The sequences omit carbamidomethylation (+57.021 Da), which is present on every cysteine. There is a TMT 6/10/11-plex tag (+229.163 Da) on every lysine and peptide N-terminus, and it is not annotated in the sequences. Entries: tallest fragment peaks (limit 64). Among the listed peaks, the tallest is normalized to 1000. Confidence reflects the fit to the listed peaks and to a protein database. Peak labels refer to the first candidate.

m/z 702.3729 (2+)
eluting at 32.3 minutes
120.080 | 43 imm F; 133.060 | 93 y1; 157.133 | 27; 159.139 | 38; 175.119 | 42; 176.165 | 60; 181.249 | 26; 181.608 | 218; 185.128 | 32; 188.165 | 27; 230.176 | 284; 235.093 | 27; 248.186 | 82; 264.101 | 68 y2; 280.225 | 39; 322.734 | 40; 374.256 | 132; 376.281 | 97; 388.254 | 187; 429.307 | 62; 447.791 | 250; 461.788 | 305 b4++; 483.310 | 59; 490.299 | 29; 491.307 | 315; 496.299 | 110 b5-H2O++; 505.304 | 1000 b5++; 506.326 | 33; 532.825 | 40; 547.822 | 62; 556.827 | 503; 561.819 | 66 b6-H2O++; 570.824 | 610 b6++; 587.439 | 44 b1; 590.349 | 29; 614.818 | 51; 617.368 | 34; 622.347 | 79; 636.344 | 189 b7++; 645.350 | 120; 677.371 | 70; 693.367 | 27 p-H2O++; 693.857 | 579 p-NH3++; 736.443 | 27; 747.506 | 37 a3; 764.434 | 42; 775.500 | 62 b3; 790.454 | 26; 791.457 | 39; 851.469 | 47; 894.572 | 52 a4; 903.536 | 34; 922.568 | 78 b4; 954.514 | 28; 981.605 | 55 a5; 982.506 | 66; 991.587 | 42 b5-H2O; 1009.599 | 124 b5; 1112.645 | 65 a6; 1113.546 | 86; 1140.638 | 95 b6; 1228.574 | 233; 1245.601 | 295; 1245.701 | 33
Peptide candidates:
1) KGMFSMMN	0.98
Precursor mass error: +9.7 ppm; Intensity explained: 48%; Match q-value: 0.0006; From protein: Phosphoenolpyruvate carboxykinase (ATP) (pckA, Q8X733); Protein positions: 213-220; Precursor neutral mass: 1402.731 Da; Peptide ends: one end was not made by the enzyme; Order taken from the database: G2-M3

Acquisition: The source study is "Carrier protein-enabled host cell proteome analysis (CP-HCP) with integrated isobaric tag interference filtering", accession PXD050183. The origin of the sample is Escherichia coli. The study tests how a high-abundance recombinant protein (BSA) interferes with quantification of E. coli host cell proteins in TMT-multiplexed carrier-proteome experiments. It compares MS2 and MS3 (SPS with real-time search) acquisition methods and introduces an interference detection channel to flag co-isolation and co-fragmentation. Recorded for this sample: strain: DH5-alpha; material: cell lysate digest; medium: LB broth. Proteins were subjected to digestion with trypsin. The fragmentation method was HCD, and the measurements were made on Orbitrap Fusion.